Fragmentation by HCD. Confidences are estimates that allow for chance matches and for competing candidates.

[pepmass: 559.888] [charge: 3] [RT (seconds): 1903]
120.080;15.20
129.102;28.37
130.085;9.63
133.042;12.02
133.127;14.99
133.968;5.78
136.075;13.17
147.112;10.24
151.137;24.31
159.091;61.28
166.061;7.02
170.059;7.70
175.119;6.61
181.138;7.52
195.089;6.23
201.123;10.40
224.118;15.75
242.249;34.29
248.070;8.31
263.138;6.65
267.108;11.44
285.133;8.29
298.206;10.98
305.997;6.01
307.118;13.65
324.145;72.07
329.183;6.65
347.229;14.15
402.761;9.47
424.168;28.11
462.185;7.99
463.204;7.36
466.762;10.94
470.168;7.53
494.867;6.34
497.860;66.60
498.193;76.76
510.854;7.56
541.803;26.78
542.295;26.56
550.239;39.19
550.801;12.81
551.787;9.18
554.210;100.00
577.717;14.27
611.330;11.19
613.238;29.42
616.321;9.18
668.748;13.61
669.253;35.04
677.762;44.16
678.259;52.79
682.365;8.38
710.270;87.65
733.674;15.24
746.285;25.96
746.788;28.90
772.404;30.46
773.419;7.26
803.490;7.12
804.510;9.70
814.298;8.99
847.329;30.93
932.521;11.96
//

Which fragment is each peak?
* 175.119 = y(1)
* 463.204 = y(3)
* 550.239 = y(4)
* 710.270 = y(5)
* 847.329 = y(6)
* 424.168 = y(6)++
* 577.717 = y(8)++
* 613.238 = y(9)++
* 677.762 = y(10)++
* 746.285 = y(11)++
* 497.860 = y(11)+++
* 324.145 = b(2)
* 267.108 = y(4)-NH3++
* 668.748 = y(10)-H2O++
* 554.210 = p-NH3+++
* 248.070 = internal-C[Carbamidomethyl]S
* 285.133 = internal-FH
* 120.080 = immonium F
* 133.042 = immonium C(cam)
* 159.091 = immonium W
* 498.193 = y(11)+++ iso1
* 678.259 = y(10)++ iso1
* 746.788 = y(11)++ iso1

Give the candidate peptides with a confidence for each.
WHEAC[Carbamidomethyl]FHC[Carbamidomethyl]SQC[Carbamidomethyl]R - very strong, 99%